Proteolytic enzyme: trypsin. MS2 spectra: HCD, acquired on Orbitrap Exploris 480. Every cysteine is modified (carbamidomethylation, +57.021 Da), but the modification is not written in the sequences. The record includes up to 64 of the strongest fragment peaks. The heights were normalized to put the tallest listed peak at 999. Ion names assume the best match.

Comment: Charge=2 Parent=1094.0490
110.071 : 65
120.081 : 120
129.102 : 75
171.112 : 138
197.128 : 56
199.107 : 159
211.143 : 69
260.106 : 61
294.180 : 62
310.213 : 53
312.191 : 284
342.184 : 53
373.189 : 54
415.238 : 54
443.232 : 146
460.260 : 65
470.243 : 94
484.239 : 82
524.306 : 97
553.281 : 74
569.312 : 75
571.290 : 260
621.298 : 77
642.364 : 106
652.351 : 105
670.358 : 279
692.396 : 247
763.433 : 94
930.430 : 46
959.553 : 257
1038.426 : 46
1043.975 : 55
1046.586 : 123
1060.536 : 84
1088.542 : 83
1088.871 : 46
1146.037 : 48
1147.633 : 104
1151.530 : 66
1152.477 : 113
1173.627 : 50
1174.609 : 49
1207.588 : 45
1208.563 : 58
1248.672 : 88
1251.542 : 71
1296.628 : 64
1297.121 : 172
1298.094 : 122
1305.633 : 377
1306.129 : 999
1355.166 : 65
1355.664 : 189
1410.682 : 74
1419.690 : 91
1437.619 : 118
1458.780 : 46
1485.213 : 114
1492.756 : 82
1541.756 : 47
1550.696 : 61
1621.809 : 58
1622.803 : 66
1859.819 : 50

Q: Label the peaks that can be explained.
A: y9 (959.553); y6 (692.396); b2 (171.112); y10 (1046.586); F immonium (120.081); y11 (1147.633); y4 (524.306); y7 (763.433); y12 (1248.672); y14 (1492.756); y1-H2O (129.102)

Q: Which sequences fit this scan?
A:
* GIFTFEDETTSPVAPATLYK, 0.99

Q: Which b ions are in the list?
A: b2.

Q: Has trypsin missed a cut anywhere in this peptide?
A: Missed sites: 0.

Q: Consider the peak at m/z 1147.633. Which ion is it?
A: m/z 1147.633 corresponds to y11, i.e. the last 11 residues (TSPVAPATLYK), charge 1+.

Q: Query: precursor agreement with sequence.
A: Calculation gives m/z 1094.0464, hence an error of +2.3 ppm.